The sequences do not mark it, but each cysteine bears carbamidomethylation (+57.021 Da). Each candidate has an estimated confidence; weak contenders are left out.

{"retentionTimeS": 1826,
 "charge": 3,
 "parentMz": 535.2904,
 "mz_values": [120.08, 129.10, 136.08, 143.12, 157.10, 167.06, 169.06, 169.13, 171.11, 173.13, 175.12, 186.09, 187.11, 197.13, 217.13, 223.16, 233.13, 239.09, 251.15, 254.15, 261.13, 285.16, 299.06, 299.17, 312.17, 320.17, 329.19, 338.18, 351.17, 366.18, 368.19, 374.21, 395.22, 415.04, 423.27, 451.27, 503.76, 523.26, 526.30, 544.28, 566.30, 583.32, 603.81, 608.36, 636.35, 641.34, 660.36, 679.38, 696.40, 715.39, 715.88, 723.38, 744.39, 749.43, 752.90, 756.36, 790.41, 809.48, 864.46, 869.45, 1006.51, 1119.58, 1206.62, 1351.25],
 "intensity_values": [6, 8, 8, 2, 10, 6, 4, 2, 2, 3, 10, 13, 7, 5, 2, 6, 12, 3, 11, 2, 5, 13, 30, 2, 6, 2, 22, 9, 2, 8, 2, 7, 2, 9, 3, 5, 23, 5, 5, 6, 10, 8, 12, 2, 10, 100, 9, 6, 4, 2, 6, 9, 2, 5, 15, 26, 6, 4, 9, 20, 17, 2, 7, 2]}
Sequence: VGQISLHLDPSQPGR
ID confidence: high
Peak annotations: {"175.12": "y1", "329.19": "y3", "544.28": "y5", "641.34": "y6", "756.36": "y7", "869.45": "y8", "1006.51": "y9", "503.76": "y9 2+", "1119.58": "y10", "1206.62": "y11", "603.81": "y11 2+", "660.36": "y12 2+", "752.90": "y14 2+", "157.10": "b2", "285.16": "b3", "312.17": "y3-NH3", "715.88": "y13-NH3 2+", "744.39": "y14-NH3 2+", "129.10": "a2", "186.09": "int(GQ)", "223.16": "int(LH-CO)", "251.15": "int(LH)", "299.17": "int(GQI)", "320.17": "int(SLH-H2O)", "338.18": "int(SLH)", "366.18": "int(HLD)", "451.27": "int(ISLH)"}

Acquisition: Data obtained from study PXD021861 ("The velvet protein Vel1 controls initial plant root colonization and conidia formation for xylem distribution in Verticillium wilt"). Material from Verticillium dahliae JR2 was analysed. The sample: strain: JR2; material: vegetative mycelium; medium: potato dextrose medium; time: 72 h growth; extract: GFP-Trap affinity pull-down eluate. Enzyme used for proteolysis: trypsin. Tandem mass spectra were obtained on Q Exactive HF by means of HCD fragmentation.